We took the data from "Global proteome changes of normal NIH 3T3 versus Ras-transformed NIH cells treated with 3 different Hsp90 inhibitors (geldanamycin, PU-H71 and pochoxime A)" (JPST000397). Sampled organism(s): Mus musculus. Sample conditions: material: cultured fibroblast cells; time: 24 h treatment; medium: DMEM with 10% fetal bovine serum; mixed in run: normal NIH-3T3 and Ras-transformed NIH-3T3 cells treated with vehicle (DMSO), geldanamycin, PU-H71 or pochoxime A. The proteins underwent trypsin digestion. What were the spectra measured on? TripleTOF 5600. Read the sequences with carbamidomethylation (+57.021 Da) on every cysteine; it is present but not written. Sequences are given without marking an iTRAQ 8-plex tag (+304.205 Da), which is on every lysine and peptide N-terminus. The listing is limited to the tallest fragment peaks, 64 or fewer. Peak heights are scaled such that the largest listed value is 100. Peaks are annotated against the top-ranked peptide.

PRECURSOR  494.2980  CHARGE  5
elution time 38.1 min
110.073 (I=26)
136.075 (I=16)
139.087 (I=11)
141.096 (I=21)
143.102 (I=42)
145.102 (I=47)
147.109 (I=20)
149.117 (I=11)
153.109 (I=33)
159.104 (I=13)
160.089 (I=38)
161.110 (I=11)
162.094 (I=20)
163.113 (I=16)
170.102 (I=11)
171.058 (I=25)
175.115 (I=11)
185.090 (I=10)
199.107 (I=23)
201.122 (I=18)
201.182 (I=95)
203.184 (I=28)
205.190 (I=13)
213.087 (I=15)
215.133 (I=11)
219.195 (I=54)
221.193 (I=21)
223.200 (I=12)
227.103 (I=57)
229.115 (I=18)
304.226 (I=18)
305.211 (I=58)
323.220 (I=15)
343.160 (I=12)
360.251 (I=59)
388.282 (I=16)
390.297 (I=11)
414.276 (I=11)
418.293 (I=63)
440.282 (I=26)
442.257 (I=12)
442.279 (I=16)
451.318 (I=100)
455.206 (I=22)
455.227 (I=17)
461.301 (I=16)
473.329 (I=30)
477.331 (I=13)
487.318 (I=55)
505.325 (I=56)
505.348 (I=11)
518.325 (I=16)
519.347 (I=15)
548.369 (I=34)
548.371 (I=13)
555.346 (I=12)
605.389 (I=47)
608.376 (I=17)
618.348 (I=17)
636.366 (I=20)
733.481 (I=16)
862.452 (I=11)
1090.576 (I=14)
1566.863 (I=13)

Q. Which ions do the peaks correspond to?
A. y1 = 451.318, y2 = 548.371, y3 = 605.389, y4²⁺ = 519.347, b1 = 418.293, b2 = 505.325, b3 = 636.366, b5 = 862.452, b7 = 1090.576, b2-H2O = 487.318, b3-H2O = 618.348, a1 = 390.297, a2 = 477.331, a3 = 608.376, internal DLN = 343.160, cleaved tag = 305.211

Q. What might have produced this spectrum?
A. ISMPEIDLNLKGPK [very high, 99%]

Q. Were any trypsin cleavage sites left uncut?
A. 1 left uncut: after K11.

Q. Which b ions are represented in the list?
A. b1, b2, b3, b5 and b7.

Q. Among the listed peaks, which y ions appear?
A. y1, y2, y3 and y4.

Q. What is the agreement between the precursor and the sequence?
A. Expected m/z 494.3002; deviation -4.5 ppm.